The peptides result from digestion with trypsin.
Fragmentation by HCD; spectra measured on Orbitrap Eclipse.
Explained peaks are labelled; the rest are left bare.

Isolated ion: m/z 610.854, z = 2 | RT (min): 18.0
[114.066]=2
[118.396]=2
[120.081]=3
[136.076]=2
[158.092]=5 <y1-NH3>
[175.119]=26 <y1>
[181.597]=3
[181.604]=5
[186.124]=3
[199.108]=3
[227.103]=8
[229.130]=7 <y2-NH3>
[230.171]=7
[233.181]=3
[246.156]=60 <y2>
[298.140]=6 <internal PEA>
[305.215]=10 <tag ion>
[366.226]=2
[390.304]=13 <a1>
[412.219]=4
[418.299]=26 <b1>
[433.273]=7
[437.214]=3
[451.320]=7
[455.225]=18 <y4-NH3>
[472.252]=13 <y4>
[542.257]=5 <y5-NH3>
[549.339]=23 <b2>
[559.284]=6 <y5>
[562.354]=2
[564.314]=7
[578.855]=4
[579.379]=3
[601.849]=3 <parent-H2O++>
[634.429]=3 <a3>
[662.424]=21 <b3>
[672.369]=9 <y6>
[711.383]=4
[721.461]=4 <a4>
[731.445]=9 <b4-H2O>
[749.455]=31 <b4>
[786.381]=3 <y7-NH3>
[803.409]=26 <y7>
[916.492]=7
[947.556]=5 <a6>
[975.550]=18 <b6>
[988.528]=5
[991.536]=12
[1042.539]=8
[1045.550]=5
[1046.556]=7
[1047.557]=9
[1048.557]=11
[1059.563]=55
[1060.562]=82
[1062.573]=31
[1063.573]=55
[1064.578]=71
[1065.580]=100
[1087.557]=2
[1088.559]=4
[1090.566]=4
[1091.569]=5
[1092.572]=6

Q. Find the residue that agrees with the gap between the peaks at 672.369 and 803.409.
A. Difference 131.040, in line with methionine (M) (residue mass 131.040).

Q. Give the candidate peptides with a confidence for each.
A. (tmtpro)-IMLSPEAR
Probability: 99%
Other candidates: none found

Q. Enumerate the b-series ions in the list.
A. b1, b2, b3, b4 and b6.

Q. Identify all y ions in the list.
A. y1, y2, y4, y5, y6 and y7.

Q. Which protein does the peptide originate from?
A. NAD kinase (Nadk, P58058), residues 364 to 371.